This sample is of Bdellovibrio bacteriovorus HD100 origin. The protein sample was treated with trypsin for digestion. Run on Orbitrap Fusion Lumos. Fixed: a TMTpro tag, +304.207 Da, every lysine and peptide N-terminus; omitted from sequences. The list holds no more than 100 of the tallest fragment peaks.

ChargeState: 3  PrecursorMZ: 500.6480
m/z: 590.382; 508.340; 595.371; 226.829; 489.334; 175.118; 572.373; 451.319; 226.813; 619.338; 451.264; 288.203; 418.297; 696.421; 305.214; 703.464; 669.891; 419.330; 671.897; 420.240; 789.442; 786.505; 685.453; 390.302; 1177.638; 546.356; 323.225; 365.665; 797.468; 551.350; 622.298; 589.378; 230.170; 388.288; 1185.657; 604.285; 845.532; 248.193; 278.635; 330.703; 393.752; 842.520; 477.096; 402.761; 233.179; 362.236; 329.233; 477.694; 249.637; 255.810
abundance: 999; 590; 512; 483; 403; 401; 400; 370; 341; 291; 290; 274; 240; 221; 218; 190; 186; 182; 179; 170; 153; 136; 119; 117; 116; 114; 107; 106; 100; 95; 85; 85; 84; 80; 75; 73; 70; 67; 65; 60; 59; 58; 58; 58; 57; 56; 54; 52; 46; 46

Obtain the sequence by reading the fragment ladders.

The 3+ precursor ion, m/z 500.6480, has neutral mass 1498.922 Da.

y ions: C-terminus first, starting mass water plus a proton (19.018):
y1 451.319: +432.301 = K(+304.21)
y2 508.340: +57.021 = G
y3 595.371: +87.031 = S
y4 696.421: +101.050 = T
y5 797.468: +101.047 = T
From: last y ion; to: whole peptide (MH+); difference: 702.46 = an unresolved gap

b ladder from the N-terminus, baseline proton = 1.007:
b1 418.297: +417.290 = L/I with the terminal +304.21
b2 489.334: +71.037 = A
b3 590.382: +101.048 = T
b4 703.464: +113.082 = L/I

Matched peptide: LATITTSGK. Calculated mass: 1498.922 Da. The masses do not tell L from I, so that choice is not read from the ladders.

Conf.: 0.99
Assigned peaks:
* 305.214 = cleaved tag
* 390.302 = a1
* 418.297 = b1
* 451.319 = y1
* 489.334 = b2
* 508.340 = y2
* 572.373 = b3-H2O
* 590.382 = b3
* 595.371 = y3
* 685.453 = b4-H2O
* 696.421 = y4
* 703.464 = b4
* 786.505 = b5-H2O
* 797.468 = y5